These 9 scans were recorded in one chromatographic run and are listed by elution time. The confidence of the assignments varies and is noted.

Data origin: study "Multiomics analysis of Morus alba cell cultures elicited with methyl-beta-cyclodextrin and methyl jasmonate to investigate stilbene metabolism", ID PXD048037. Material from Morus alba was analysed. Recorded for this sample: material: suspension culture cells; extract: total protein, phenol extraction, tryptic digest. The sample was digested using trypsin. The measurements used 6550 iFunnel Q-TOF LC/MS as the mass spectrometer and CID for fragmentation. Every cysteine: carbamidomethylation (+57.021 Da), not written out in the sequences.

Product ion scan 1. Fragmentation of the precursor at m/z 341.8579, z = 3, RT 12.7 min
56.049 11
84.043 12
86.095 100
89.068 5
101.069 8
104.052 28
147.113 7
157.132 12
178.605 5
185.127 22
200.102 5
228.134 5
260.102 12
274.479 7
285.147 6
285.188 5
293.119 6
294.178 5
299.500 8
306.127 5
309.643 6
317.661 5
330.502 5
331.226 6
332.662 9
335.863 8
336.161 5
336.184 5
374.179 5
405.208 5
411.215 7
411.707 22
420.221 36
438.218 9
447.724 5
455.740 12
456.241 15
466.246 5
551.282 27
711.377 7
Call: LAQLNEHAK
Match probability: 0.90
Interpreted peaks: 86.095 (L/I immonium), 420.221 (y7²⁺), 411.707 (y7-NH3²⁺), 185.127 (b2), 455.740 (y8²⁺), 157.132 (a2), 101.069 (Q immonium), 411.215 (y7-H2O²⁺), 711.377 (y6), 147.113 (y1), 228.134 (LN internal), 285.188 (a3), 336.184 (prec-NH3³⁺), 200.102 (AQ internal)

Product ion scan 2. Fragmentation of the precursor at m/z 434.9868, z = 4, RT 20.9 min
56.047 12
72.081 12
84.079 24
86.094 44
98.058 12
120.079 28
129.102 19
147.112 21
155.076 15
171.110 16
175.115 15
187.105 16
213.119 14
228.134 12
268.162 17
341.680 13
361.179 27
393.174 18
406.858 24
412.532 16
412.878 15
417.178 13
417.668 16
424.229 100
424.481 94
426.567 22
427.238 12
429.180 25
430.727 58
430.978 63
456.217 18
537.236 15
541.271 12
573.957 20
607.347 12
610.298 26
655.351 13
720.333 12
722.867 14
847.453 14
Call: no reliable match

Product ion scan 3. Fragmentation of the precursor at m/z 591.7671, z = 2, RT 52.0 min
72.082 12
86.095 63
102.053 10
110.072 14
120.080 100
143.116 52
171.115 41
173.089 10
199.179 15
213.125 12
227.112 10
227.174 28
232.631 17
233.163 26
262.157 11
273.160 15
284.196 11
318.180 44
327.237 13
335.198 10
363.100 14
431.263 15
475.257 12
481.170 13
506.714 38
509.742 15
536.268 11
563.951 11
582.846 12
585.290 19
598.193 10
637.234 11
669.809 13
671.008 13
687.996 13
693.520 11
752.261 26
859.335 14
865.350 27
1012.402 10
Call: GLFIDSCYAH
Match probability: 0.98
Interpreted peaks: 120.080 (F immonium), 86.095 (L/I immonium), 143.116 (a2), 318.180 (b3), 171.115 (b2), 506.714 (y8²⁺), 865.350 (y7), 752.261 (y6), 431.263 (b4), 110.072 (H immonium), 637.234 (y5), 1012.402 (y8), 227.112 (y2)

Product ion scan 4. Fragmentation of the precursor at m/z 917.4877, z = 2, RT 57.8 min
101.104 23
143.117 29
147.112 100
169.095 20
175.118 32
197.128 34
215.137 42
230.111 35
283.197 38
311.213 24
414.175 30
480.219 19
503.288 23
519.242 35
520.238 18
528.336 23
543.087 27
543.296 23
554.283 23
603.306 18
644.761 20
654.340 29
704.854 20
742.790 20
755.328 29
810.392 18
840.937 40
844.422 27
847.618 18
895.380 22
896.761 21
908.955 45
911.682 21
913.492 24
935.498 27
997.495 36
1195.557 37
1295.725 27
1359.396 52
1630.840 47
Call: ITVITQGADPVVVAEDGK + a sodium ion in place of a proton (+21.982 Da) (site open)
Match probability: 0.35
Interpreted peaks: 147.112 (y1), 908.955 (prec-NH3²⁺), 215.137 (b2), 519.242 (y5), 197.128 (b2-H2O), 913.492 (y9), 528.336 (b5)

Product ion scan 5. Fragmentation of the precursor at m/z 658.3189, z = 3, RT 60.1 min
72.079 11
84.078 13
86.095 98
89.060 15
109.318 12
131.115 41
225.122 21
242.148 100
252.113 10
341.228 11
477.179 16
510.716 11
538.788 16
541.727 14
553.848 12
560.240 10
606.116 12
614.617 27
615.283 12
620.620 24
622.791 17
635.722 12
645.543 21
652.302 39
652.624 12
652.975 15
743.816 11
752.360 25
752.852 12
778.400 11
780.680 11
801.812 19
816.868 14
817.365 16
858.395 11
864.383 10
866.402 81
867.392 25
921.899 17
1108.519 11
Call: unknown

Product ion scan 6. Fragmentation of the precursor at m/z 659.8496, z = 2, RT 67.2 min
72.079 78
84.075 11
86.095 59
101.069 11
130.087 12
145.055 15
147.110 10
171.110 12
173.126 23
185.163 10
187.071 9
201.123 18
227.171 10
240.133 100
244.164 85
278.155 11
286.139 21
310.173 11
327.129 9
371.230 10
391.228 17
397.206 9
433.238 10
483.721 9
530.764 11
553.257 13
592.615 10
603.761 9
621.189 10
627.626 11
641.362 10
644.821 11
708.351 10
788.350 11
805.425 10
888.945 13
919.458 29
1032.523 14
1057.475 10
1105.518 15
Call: IVVAFPDDGAWK isolated at M+1
Match probability: 0.45
Interpreted peaks: 72.079 (V immonium), 86.095 (L/I immonium), 1105.518 (y10), 130.087 (y1-NH3), 788.350 (y7), 185.163 (a2)

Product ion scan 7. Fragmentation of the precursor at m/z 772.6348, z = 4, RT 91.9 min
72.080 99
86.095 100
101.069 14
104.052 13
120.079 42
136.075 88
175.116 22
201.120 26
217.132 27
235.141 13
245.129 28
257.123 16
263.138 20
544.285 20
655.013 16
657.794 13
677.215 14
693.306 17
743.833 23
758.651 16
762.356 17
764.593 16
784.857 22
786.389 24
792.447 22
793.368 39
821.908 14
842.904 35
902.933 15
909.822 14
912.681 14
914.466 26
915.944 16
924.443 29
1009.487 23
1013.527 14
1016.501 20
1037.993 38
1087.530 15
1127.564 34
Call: unknown

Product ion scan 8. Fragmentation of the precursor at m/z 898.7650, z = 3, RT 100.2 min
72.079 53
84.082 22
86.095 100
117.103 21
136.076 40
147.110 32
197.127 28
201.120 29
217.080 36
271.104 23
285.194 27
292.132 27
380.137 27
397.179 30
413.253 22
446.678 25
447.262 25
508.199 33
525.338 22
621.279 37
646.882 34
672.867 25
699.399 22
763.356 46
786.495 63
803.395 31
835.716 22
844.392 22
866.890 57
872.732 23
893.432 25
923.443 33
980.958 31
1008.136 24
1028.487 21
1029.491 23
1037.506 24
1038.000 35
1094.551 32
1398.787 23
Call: TDYQLIDISEDGFVSLLTENGNTK with a sodium ion in place of a proton (+21.982 Da); the site is not settled
Match probability: 0.40
Interpreted peaks: 86.095 (L/I immonium), 866.890 (y16²⁺), 72.079 (V immonium), 763.356 (y7), 136.076 (Y immonium), 621.279 (b5), 217.080 (b2), 1038.000 (y19²⁺ iso1), 923.443 (y17²⁺), 508.199 (b4), 147.110 (y1), 980.958 (y18²⁺), 201.120 (IS internal), 380.137 (b3), 1037.506 (y19²⁺), 1028.487 (y19-H2O²⁺)

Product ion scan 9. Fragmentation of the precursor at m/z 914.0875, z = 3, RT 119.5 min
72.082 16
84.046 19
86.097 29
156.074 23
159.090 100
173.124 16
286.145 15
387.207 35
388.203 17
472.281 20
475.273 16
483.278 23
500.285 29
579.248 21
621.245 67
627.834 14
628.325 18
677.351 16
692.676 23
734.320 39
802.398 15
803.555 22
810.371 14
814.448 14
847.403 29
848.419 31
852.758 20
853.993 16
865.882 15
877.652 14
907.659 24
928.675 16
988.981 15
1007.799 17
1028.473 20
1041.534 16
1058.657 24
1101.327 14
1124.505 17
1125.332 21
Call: SLWIGDLQQWMEENYLISCFAH
Match probability: 0.90
Interpreted peaks: 159.090 (W immonium), 621.245 (y5), 734.320 (y6), 387.207 (b3), 500.285 (b4), 847.403 (y7), 86.097 (L/I immonium), 156.074 (y1), 1124.505 (y9), 173.124 (a2), 1041.534 (b9)